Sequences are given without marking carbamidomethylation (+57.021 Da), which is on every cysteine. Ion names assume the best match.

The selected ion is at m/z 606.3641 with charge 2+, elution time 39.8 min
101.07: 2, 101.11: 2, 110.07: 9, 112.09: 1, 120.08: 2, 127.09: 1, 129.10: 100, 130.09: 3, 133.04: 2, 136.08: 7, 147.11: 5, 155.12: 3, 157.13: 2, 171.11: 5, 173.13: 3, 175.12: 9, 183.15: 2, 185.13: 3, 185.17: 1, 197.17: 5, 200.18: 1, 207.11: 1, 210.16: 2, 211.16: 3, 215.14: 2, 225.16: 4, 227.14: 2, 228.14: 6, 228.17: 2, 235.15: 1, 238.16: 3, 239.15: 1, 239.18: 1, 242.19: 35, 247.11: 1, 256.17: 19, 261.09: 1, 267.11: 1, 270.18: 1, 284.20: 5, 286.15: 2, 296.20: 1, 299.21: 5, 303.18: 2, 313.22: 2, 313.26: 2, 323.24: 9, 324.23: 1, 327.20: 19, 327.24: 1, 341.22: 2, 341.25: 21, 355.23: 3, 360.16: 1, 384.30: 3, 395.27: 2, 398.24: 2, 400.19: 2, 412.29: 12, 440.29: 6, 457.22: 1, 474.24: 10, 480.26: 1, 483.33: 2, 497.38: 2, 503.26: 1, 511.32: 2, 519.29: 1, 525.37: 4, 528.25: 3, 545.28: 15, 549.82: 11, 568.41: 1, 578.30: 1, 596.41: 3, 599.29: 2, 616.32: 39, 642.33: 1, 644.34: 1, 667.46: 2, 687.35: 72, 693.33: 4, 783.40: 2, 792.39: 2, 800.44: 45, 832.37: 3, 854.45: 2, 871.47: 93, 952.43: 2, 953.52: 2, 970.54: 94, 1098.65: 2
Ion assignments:
ion	m/z
y1	175.12
y2	303.18
y4	474.24
y5	545.28
y6	616.32
y7	687.35
y8	800.44
y9	871.47
y10	970.54
y11	1098.65
y11++	549.82
b2	242.19
b3	341.25
b4	412.29
b5	525.37
b6	596.41
y2-NH3	286.15
y3-NH3	400.19
y4-NH3	457.22
y5-NH3	528.25
y6-NH3	599.29
y9-NH3	854.45
y10-NH3	953.52
b2-NH3	225.16
b3-H2O	323.24
b3-NH3	324.23
b4-NH3	395.27
a3	313.26
a4	384.30
a5	497.38
internal AL-CO	157.13
internal VA	171.11
internal AL	185.13
internal KV-CO	200.18
internal KV	228.17
internal ALA	256.17
internal VAL	284.20
internal KVA	299.21
internal ALAA	327.20
internal VALA	355.23
immonium Q	101.07
immonium K	101.11
immonium R-NH3	112.09
Call: LKVALAAAGNQR (99%)
Modifications: none; Intensity explained: 73%; Backbone bonds with an ion: 10 of 11

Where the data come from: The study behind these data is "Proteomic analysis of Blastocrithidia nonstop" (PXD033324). Recorded for this sample: organism: Blastocrithidia nonstop; strain: p57; material: cells; extract: tryptic peptides (FASP). Digestion protease: trypsin. Recorded with HCD fragmentation (instrument: LTQ Orbitrap Elite).